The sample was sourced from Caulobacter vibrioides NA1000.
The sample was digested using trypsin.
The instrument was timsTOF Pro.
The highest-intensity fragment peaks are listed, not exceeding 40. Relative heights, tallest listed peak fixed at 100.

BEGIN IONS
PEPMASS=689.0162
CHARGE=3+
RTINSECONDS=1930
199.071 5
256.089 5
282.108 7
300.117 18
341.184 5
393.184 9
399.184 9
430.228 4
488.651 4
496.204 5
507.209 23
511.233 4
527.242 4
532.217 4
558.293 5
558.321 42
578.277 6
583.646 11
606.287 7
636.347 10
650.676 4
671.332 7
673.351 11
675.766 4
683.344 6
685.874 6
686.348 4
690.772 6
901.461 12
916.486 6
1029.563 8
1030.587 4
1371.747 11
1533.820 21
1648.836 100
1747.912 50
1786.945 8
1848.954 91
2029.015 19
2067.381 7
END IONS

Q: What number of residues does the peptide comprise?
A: Residues: 18.

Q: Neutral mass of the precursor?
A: In daltons, 2064.027, from (m/z − 1.00728) × 3.

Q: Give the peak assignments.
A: b2-H2O (199.071), b3-H2O (300.117), internal PDK (341.184), y7-NH3^2+ (393.184), b4-H2O (399.184), internal DYVE (507.209), b5 (532.217), y5 (558.321), y11^2+ (636.347), y17^3+ (650.676), y6 (673.351), parent-NH3^3+ (683.344), y12^2+ (685.874), y8 (901.461), y16-NH3^2+ (916.486), y9 (1029.563), y13 (1533.820), y14 (1648.836), y15 (1747.912), y16 (1848.954)

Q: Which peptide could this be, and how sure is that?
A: DTTVDYVEIKVEDPDKAK, 0.99